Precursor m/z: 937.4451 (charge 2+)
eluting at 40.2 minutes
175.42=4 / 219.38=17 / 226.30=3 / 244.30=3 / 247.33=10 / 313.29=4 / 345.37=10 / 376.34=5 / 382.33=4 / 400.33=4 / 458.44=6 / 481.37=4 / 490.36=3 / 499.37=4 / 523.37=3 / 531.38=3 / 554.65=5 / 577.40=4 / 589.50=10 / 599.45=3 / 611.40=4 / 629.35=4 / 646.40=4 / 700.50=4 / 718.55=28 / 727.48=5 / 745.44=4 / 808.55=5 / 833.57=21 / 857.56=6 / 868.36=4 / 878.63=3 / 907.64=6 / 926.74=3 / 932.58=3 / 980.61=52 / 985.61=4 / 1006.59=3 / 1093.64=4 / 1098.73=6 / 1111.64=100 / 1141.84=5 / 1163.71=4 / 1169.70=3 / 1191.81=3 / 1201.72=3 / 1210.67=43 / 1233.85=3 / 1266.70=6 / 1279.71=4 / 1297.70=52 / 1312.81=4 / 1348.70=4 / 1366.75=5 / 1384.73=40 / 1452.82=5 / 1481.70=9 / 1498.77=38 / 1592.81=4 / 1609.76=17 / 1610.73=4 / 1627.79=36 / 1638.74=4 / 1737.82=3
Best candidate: FVENSSVMFDEMIGLR
Certainty: firm, 99%
Modified residues: none | Monoisotopic mass: 1872.8750 Da | Mass error: +0.3 ppm | Backbone bonds with an ion: 12 of 15 | Measured neutral mass: 1872.876 Da
Peak annotations: y9 = 1111.64, y8 = 980.61, y11 = 1297.70, y10 = 1210.67, y12 = 1384.73, y13 = 1498.77, y14 = 1627.79, y6 = 718.55, y7 = 833.57, a2 = 219.38, y14-H2O = 1609.76, y5 = 589.50, b2 = 247.33, y3 = 345.37, y13-NH3 = 1481.70, y4 = 458.44, b3 = 376.34, y12-H2O = 1366.75, y14-H2O+i = 1610.73, b6-H2O = 646.40, y9-H2O = 1093.64, b5 = 577.40, y6-H2O = 700.50, y11-H2O = 1279.71, b7-H2O = 745.44, b4 = 490.36

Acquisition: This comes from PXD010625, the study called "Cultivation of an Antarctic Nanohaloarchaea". Sample conditions: run type: fraction series; organism: Candidatus Nanohaloarchaeum antarcticus with Halorubrum lacusprofundi (enrichment co-culture); material: cells (whole cell protein extract); extract: SDS-PAGE gel slice, in-gel trypsin digest; fraction: gel slice below 52 kDa. Cleavage enzyme: trypsin. The peptides were measured on Orbitrap Fusion Lumos. Fragment tolerance: 0.5 m/z.